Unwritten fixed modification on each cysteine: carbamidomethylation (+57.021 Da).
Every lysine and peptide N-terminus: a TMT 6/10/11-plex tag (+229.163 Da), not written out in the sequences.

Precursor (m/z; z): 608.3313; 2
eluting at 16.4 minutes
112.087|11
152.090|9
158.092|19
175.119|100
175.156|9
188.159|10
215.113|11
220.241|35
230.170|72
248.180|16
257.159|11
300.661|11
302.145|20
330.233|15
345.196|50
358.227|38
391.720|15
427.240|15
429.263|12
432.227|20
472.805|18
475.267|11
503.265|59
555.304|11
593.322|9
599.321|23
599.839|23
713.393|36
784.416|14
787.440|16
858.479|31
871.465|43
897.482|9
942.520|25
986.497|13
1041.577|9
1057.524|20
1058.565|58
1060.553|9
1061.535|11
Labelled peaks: {"175.12": "y1", "230.17": "whole tag", "503.27": "b3", "345.20": "b1", "871.47": "y9", "713.39": "y7", "599.32": "precursor-H2O(2+)", "432.23": "b2", "302.15": "y3-NH3", "158.09": "y1-NH3", "475.27": "a3", "215.11": "y2-NH3", "112.09": "imm(R-NH3)", "897.48": "b7"}
Peptide: DSAPPSLSGR
Assignment confidence: 0.99
Could also be: none close
Elemental formula: C48[13C]4H87N14[15N]O18
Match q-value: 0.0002
Observed mass: 1214.648 Da
Order not fixed by the main ion series: P4-L7, S8-G9

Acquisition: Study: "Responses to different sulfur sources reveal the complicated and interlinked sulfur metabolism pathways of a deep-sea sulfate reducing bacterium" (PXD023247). The sample analysed here came from Oceanidesulfovibrio marinus. The protease used was trypsin. Setup: Q Exactive Plus, HCD.